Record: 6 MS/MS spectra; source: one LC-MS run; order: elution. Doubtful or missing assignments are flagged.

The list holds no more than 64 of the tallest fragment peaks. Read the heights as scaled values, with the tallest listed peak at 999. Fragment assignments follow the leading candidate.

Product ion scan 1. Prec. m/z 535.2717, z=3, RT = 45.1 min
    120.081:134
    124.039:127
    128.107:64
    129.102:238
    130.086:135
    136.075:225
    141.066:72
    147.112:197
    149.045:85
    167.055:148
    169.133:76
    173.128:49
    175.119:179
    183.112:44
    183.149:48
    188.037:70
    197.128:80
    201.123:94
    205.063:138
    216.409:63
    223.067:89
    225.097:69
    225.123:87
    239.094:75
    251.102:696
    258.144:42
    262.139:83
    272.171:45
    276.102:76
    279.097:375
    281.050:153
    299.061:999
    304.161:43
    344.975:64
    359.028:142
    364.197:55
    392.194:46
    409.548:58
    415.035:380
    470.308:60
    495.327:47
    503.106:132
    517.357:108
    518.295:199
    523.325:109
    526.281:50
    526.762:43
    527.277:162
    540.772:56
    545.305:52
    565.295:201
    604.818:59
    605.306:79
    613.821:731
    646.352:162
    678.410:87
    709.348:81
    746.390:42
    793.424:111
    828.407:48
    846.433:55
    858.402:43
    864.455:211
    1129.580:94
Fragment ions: 147.112 = y1 +K, 262.139 = y2 +D, 518.295 = y4 +QK, 1129.580 = y10, 565.295 = y10^2+, 613.821 = y11^2+ +P, 409.548 = y11^3+, 279.097 = b2 +DY, 858.402 = b8, 129.102 = y1-H2O, 130.086 = y1-NH3, 604.818 = y11-H2O^2+, 605.306 = y11-NH3^2+, 251.102 = a2, 136.075 = immonium Y
Top hit: DYVPPTANLDQKDK (0.99)
Calculated mass: 1602.7890 Da | Matched intensity: 39% | From protein: Staphylococcal nuclease domain-containing protein 1 (Snd1, Q78PY7)
Likely interfering peptide: GM[Oxidation]AFTLQER [z=2] - 175.119 = y1, 205.063 = b2, 276.102 = b3, 304.161 = y2, 545.305 = y4, 646.352 = y5, 864.455 = y7

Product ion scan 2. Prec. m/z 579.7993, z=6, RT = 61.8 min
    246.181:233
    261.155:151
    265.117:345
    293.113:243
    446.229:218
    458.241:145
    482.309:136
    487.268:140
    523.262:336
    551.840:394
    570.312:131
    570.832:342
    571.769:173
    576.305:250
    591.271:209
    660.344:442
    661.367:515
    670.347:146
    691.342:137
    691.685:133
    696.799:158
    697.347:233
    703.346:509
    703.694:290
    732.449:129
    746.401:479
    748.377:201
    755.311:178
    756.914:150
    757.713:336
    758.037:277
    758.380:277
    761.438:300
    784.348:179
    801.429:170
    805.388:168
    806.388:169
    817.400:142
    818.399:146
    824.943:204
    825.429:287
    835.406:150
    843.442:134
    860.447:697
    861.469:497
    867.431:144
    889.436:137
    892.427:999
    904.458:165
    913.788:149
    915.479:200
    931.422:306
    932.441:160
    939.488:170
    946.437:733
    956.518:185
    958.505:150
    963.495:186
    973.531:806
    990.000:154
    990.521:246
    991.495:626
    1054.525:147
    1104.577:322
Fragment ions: 246.181 = y2 +VK, 482.309 = y4 +HV, 732.449 = y6 +HL, 551.840 = y9^2+ +IKE, 824.943 = y13^2+, 939.488 = y15^2+ +TQ, 990.000 = y16^2+ +T, 660.344 = y16^3+, 1054.525 = y17^2+ +E, 757.713 = y18^3+ +Y, 913.788 = y24^3+, 1104.577 = b12, 748.377 = b15^2+ +VYE, 958.505 = b10-H2O, 904.458 = b18-H2O^2+
Top hit: LVSGIQHPGSAGVYETTQHFM[Oxidation]DIKEHLHVVK (0.90)
Calculated mass: 3472.7562 Da | Matched intensity: 19% | From protein: Protein ERGIC-53 (Lman1, Q9D0F3)

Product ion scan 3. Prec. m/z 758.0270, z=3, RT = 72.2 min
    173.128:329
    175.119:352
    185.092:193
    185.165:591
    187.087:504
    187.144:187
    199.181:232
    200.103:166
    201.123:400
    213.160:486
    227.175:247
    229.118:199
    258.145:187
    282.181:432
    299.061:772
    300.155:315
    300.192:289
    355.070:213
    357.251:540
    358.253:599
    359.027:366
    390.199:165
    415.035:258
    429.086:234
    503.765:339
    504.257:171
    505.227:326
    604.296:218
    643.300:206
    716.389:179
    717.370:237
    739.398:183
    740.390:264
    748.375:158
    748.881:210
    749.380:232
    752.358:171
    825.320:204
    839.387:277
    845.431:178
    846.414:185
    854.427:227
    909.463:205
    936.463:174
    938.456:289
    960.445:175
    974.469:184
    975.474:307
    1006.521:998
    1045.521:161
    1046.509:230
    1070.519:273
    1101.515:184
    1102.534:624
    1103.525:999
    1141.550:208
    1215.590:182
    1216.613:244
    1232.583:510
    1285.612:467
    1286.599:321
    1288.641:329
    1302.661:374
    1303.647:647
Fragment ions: none
Top hit: unknown

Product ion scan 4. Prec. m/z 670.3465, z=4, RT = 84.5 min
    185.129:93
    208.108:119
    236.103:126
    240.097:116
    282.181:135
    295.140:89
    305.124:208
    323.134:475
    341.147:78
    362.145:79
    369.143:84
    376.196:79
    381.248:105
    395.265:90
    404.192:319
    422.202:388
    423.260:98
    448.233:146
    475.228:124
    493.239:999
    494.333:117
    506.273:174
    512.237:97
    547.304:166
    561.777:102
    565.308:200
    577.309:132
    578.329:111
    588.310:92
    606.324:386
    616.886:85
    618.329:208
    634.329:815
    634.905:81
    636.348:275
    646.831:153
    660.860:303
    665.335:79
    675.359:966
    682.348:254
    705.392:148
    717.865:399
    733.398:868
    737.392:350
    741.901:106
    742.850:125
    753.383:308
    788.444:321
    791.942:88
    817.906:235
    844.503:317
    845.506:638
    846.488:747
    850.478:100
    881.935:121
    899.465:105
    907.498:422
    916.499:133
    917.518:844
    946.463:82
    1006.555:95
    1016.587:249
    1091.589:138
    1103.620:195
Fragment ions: 448.233 = y3 +LC[Carbamidomethyl]R, 547.304 = y4 +V, 675.359 = y6 +GA, 788.444 = y7 +L, 916.499 = y8 +Q, 512.237 = b9^2+, 561.777 = b10^2+ +V, 646.831 = b12^2+ +LG, 682.348 = b13^2+ +A, 717.865 = b14^2+ +A, 753.383 = b15^2+ +A, 817.906 = b16^2+ +E, 881.935 = b17^2+ +Q
Top hit: AVFWHSSAHVLGAAAEQQLGAVLC[Carbamidomethyl]R (0.99)
Calculated mass: 2677.3547 Da | Matched intensity: 21% | From protein: Threonine--tRNA ligase, mitochondrial (Tars2, Q3UQ84)
Likely interfering peptide: AIFTTGQGASAVGLTAYVQR [z=3] - 185.129 = b2, 565.308 = y4, 636.348 = y5, 737.392 = y6, 850.478 = y7, 907.498 = y8

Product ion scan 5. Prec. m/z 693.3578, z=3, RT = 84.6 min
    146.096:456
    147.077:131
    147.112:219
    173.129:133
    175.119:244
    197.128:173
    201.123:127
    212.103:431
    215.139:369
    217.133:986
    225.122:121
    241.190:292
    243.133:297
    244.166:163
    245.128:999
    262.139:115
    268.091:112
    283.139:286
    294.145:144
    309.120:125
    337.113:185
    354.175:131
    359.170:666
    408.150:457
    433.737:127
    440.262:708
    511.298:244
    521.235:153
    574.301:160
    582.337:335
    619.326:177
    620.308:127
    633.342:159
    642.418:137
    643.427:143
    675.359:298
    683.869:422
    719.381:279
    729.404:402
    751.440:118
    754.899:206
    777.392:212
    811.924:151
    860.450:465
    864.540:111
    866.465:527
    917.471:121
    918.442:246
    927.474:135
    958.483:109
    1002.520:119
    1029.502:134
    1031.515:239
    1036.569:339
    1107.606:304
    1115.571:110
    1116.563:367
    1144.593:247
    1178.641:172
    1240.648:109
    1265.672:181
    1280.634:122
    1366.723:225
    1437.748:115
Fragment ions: none
Top hit: not identified

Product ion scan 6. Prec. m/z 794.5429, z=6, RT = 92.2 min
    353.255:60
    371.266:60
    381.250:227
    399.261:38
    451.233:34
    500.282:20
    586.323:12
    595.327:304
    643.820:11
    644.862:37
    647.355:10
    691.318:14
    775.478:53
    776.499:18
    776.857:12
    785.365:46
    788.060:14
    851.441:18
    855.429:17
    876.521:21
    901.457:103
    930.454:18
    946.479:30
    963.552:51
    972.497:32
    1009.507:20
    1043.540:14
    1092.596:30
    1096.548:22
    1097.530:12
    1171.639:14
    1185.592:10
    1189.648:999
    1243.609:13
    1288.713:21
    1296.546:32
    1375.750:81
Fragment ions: none
Top hit: not identified

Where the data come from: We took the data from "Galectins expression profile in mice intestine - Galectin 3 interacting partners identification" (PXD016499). Species of origin: Mus musculus. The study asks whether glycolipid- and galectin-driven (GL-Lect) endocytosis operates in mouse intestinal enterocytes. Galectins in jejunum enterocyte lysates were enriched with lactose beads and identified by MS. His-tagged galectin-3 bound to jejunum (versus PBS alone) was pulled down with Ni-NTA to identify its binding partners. The peptides result from digestion with trypsin. The technique used to fragment the peptides was HCD.